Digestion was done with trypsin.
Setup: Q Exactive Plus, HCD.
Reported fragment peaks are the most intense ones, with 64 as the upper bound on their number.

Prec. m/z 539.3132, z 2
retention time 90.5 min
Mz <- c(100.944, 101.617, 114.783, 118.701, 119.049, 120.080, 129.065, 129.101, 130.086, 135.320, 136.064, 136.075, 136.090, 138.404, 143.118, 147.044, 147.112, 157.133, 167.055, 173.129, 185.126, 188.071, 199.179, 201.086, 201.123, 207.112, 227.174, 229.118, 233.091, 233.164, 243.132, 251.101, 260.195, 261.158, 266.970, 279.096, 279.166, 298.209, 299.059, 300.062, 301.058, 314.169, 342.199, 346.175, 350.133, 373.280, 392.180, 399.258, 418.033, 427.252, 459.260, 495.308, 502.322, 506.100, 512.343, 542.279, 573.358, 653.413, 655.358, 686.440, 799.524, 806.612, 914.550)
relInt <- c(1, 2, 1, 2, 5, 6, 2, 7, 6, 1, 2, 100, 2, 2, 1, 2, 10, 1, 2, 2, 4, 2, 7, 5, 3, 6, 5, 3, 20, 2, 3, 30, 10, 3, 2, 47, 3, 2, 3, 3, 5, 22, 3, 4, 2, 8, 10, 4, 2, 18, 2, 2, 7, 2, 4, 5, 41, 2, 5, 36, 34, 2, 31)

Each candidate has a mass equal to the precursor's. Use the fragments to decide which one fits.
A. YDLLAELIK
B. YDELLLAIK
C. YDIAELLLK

Option A. Matched b and y ions by option: 10 for A, 5 for B and 8 for C.

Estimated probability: 99%
Ion assignments:
- 147.112: y1
- 260.195: y2
- 373.280: y3
- 502.322: y4
- 573.358: y5
- 686.440: y6
- 799.524: y7
- 914.550: y8
- 279.096: b2
- 392.180: b3
- 129.101: y1-18
- 130.086: y1-17
- 251.101: a2
- 157.133: int(LA-28)
- 185.126: int(LA)
- 199.179: int(LL-28)
- 201.086: int(AE)
- 201.123: int(DL-28)
- 227.174: int(LL)
- 229.118: int(DL)
- 243.132: int(EL)
- 298.209: int(LLA)
- 314.169: int(LAE)
- 342.199: int(DLL)
- 427.252: int(LLAE)
- 136.075: immonium Y